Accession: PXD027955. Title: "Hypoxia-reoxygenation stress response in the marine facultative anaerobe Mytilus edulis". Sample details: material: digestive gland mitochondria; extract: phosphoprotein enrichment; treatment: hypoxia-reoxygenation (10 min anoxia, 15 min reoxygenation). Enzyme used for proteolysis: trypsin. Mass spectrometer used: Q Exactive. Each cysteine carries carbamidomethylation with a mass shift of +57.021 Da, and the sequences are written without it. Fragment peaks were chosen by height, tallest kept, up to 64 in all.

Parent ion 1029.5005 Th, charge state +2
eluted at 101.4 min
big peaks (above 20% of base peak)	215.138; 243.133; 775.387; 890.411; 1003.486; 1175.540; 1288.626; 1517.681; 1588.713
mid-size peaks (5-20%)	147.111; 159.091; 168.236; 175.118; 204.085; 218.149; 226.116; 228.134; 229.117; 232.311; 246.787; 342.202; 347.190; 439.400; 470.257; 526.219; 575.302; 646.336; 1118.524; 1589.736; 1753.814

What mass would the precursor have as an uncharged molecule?
2056.986 Da, calculated as (m/z − 1.00728) × 2.

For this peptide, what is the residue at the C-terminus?
It is lysine (K).

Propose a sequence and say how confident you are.
IEVQANDLGDLDEADIEAK (confidence 0.99)

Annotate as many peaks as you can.
147.111 y1+ +K | 218.149 y2+ +A | 347.190 y3+ +E | 575.302 y5+ +DI | 646.336 y6+ +A | 775.387 y7+ +E | 890.411 y8+ +D | 1003.486 y9+ +L | 1118.524 y10+ +D | 1175.540 y11+ +G | 1288.626 y12+ +L | 1517.681 y14+ +ND | 1588.713 y15+ +A | 243.133 b2+ +IE | 342.202 b3+ +V | 470.257 b4+ +Q | 215.138 a2+ | 228.134 int. VQ | 229.117 int. EV

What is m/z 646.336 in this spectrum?
The ion observed at m/z 646.336 is y6+. It represents the last 6 residues (ADIEAK), charge 1+.

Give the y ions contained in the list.
y1, y2, y3, y5, y6, y7, y8, y9, y10, y11, y12, y14 and y15.

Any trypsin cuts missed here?
None were missed.